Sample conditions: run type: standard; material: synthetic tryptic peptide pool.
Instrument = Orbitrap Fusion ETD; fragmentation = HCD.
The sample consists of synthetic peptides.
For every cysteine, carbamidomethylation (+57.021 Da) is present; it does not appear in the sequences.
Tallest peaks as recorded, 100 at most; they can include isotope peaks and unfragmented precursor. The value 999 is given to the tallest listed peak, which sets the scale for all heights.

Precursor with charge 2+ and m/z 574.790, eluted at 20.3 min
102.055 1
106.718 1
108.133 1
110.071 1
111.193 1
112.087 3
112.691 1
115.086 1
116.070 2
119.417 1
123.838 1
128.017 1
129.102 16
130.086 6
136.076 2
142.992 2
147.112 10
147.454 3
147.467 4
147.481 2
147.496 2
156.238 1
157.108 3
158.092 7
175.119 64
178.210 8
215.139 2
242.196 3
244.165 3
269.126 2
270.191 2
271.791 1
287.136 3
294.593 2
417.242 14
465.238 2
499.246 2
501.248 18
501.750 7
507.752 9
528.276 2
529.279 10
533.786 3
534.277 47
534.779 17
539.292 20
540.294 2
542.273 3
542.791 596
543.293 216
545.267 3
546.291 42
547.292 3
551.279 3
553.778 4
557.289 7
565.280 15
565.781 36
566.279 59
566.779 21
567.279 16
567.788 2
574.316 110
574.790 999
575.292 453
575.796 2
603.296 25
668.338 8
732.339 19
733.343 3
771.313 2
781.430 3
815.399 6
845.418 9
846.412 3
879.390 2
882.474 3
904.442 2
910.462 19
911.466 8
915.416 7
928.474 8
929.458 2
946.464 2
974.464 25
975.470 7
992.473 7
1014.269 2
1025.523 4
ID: RLM[Oxidation]ADELER
Match probability: 0.99
Explained intensity: 88%
Precursor neutral mass: 1147.565 Da
Peaks accounted for:
- p++, 574.790
- p-CH4SO++, 542.791
- a5, 575.292
- p-CH4SO++ isotope, 543.293
- y1, 175.119
- p-NH3++, 566.279
- y4, 546.291
- p-H2O++, 565.781
- b8, 974.464
- b5, 603.296
- p-NH3++ isotope, 566.779
- b5-CH4SO, 539.292
- b8-CH4SO, 910.462
- b6, 732.339
- p-NH3++ 2nd isotope, 567.279
- b7, 845.418
- y8-CH4SO, 928.474
- b8-CH4SO isotope, 911.466
- b6-CH4SO, 668.338
- y8, 992.473
- b8 isotope, 975.470
- y1-NH3, 158.092
- y7-CH4SO, 815.399
- y1-H2O, 157.108
- immonium R-NH3, 112.087
- y4 isotope, 547.292
- y2-NH3, 287.136
- a2, 242.196
- b6 isotope, 733.343
- b7 isotope, 846.412
- b7-CH4SO, 781.430
- y4-H2O, 528.276
- p-NH3++ 3rd isotope, 567.788
- y7, 879.390
- a8, 946.464
- b2, 270.191
- b5-CH4SO isotope, 540.294
- immonium E, 102.055